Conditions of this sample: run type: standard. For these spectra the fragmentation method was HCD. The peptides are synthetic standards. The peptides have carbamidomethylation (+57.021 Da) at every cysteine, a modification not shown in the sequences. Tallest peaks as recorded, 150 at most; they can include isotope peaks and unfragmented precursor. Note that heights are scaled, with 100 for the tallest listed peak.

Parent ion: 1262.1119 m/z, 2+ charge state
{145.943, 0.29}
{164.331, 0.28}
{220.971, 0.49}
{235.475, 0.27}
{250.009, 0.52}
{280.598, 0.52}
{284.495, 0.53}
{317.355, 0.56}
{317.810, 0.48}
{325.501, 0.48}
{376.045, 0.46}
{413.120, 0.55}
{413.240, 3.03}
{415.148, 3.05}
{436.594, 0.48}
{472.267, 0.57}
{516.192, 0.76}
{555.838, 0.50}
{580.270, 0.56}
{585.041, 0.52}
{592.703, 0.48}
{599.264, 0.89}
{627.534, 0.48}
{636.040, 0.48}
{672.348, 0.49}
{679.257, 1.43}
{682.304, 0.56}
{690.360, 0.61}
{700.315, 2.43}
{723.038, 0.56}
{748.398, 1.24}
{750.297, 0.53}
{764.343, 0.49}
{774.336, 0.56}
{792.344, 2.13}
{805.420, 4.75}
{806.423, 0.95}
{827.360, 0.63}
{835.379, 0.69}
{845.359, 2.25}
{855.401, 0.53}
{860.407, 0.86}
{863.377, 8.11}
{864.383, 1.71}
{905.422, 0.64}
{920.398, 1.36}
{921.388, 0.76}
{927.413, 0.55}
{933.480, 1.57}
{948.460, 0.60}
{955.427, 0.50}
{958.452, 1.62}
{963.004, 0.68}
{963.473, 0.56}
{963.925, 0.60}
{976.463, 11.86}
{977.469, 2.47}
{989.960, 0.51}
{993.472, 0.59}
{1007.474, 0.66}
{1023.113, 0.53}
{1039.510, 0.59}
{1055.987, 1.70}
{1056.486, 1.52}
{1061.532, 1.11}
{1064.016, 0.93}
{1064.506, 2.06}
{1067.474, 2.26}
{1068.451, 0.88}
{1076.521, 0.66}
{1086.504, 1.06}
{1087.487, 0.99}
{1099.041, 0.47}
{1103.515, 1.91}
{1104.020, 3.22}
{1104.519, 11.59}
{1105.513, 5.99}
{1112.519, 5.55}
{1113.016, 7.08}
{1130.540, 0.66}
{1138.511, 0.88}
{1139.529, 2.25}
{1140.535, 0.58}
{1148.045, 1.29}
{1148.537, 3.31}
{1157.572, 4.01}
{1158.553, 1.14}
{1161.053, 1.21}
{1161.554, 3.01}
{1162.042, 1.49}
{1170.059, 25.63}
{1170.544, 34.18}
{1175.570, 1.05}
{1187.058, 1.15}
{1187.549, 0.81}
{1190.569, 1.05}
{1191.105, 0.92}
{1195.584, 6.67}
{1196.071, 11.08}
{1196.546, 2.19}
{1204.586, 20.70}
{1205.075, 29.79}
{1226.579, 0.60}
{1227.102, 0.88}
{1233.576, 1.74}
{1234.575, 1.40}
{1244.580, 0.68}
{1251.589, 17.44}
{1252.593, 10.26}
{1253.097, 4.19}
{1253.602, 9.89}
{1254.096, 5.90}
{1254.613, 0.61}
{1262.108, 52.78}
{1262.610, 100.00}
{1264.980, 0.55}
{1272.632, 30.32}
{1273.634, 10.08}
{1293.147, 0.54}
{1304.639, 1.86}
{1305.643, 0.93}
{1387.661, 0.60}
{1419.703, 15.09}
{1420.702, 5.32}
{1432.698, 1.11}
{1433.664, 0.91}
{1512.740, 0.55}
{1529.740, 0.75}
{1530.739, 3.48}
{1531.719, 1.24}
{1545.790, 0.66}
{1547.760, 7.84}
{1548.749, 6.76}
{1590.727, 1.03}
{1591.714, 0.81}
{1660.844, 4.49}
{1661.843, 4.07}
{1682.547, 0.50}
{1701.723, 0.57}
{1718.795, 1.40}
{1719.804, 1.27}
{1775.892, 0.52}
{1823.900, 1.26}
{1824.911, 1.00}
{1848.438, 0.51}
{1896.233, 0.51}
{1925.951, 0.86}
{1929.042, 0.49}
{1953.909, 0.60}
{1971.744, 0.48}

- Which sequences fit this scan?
  * ALPDSDTYIQFPNQQGPHTPSIP (99%)

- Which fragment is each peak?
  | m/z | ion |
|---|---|
| 413.24 | y4 |
| 415.15 | internal PDSD |
| 516.19 | internal PDSDT |
| 599.26 | b6 |
| 679.26 | internal PDSDTY |
| 682.30 | b7-H2O |
| 700.32 | b7 |
| 748.40 | y7 |
| 805.42 | y8 |
| 806.42 | y8 M+1 |
| 835.38 | a8 |
| 845.36 | b8-H2O |
| 863.38 | b8 |
| 864.38 | b8 M+1 |
| 933.48 | y9 |
| 958.45 | b9-H2O |
| 976.46 | b9 |
| 977.47 | b9 M+1 |
| 1055.99 | b19^2+ |
| 1056.49 | b19^2+ M+1 |
| 1061.53 | y10 |
| 1064.02 | y19^2+ |
| 1076.52 | a10 |
| 1086.50 | b10-H2O |
| 1087.49 | b10-NH3 |
| 1104.52 | b10 |
| 1105.51 | b10 M+1 |
| 1112.52 | y20-H2O^2+ |
| 1113.02 | y20-H2O^2+ M+1 |
| 1139.53 | b21-NH3^2+ |
| 1148.05 | b21^2+ |
| 1148.54 | b21^2+ M+1 |
| 1157.57 | y11-H2O |
| 1158.55 | y11-NH3 |
| 1161.05 | y21-H2O^2+ |
| 1161.55 | y21-H2O^2+ M+1 |
| 1170.06 | y21^2+ |
| 1175.57 | y11 |
| 1195.58 | b22-H2O^2+ |
| 1196.07 | b22-NH3^2+ |
| 1204.59 | b22^2+ |
| 1226.58 | y22^2+ |
| 1233.58 | b11-H2O |
| 1234.58 | b11-H2O M+1 |
| 1251.59 | b11 |
| 1252.59 | b11 M+1 |
| 1253.60 | b11 M+2 |
| 1254.61 | b11 M+3 |
| 1262.11 | prec^2+ |
| 1262.61 | prec^2+ M+1 |
| 1272.63 | y12 |
| 1273.63 | y12 M+1 |
| 1419.70 | y13 |
| 1420.70 | y13 M+1 |
| 1529.74 | y14-H2O |
| 1530.74 | y14-NH3 |
| 1547.76 | y14 |
| 1590.73 | b14 |
| 1660.84 | y15 |
| 1661.84 | y15 M+1 |
| 1718.80 | b15 |
| 1719.80 | b15 M+1 |
| 1823.90 | y16 |
| 1824.91 | y16 M+1 |

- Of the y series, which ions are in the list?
  y4, y7, y8, y9, y10, y11, y12, y13, y14, y15, y16, y19, y21 and y22.

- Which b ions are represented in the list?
  b6, b7, b8, b9, b10, b11, b14, b15, b19, b21 and b22.

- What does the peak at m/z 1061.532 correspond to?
  That's y10 at m/z 1061.532, in other words the last 10 residues (QQGPHTPSIP), charge 1+.